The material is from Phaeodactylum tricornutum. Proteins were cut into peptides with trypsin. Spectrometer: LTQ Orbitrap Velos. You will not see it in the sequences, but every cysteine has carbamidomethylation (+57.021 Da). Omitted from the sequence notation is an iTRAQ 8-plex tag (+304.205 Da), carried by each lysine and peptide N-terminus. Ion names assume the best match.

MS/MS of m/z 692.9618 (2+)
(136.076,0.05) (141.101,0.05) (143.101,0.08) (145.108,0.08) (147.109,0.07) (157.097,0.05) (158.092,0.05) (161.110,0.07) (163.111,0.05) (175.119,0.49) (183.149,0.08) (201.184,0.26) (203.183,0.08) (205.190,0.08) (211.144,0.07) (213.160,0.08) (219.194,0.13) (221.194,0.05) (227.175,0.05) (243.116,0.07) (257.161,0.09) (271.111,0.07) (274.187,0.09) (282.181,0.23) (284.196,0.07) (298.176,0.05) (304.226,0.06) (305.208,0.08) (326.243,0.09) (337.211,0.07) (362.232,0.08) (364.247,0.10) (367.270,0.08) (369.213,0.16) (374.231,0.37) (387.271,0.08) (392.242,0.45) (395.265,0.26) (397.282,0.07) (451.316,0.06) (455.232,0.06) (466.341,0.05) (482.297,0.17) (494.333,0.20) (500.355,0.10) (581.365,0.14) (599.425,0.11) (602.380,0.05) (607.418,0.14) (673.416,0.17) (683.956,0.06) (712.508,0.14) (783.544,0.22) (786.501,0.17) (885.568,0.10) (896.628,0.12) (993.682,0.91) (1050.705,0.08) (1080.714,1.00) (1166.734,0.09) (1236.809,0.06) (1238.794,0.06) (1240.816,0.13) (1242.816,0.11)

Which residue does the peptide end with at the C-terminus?
R, that is, arginine.

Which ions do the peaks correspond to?
158.092 y1-NH3, 175.119 y1, 257.161 y2-NH3, 274.187 y2, 282.181 int PLA, 284.196 int ALV, 326.243 int LVL, 364.247 a1, 387.271 y3, 392.242 b1, 395.265 int PLAL, 397.282 int LALV, 494.333 int PLALV, 500.355 y4, 599.425 y5, 602.380 b3, 607.418 int PLALVL, 673.416 b4, 683.956 parent-H2O^2, 712.508 y6, 783.544 y7, 786.501 b5, 885.568 b6, 896.628 y8, 993.682 y9

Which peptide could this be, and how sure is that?
SPLALVLLVR (very strong)

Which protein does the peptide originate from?
Gamma-coat protein (PTTT1_LOCUS44945, A0A8J9T4H5), residues 239 to 248.